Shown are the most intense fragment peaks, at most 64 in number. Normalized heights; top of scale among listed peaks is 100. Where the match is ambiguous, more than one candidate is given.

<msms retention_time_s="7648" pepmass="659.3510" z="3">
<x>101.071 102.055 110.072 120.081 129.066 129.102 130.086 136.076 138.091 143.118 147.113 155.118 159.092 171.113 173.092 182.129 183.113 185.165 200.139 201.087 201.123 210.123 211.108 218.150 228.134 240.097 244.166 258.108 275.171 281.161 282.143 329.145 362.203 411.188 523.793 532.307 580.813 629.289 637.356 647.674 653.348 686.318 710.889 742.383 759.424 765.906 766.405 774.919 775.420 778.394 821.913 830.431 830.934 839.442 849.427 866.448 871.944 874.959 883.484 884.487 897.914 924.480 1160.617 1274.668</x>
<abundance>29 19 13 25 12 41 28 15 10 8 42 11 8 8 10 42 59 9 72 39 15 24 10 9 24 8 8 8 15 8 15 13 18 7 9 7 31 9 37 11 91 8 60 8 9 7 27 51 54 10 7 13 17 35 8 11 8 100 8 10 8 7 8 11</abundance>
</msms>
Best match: QVAEQFLNMRGGLGLSGAK (99%)
Modifications: none; Intensity explained: 80%; Bonds covered: 12 of 18; Taxon: Homo sapiens; Neutral mass: 1975.031 Da
Assigned peaks: 101.071 a1, 102.055 imm(E), 120.081 imm(F), 129.066 internal GA, 129.102 y1-H2O, 130.086 y1-NH3, 138.091 y3(2+), 143.118 internal VA-CO, 147.113 y1, 171.113 internal VA, 173.092 y4-NH3(2+), 200.139 a2, 201.087 internal AE, 201.123 y2-NH3, 210.123 b2-H2O, 211.108 b2-NH3, 218.150 y2, 228.134 b2, 240.097 internal EQ-H2O, 258.108 internal EQ, 275.171 y3, 281.161 b3-H2O, 282.143 b3-NH3, 329.145 internal AEQ, 362.203 y4, 411.188 b4-NH3, 523.793 y11(2+), 532.307 y6, 580.813 y12(2+), 637.356 y13(2+), 653.348 precursor-H2O(3+), 686.318 b6-NH3, 710.889 y14(2+), 742.383 b14-H2O(2+), 766.405 y15-NH3(2+), 774.919 y15(2+), 775.420 y15(2+) 13C, 830.431 y16-H2O(2+), 830.934 y16-NH3(2+), 839.442 y16(2+), 866.448 y17-NH3(2+), 874.959 y17(2+), 1160.617 y12

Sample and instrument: Taxonomy: Homo sapiens. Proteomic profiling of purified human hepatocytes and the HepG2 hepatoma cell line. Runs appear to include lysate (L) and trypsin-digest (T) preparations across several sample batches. Experimental condition: method: Q Exactive, LC-MS/MS. Proteins were proteolysed with trypsin. Ion dissociation was performed by HCD.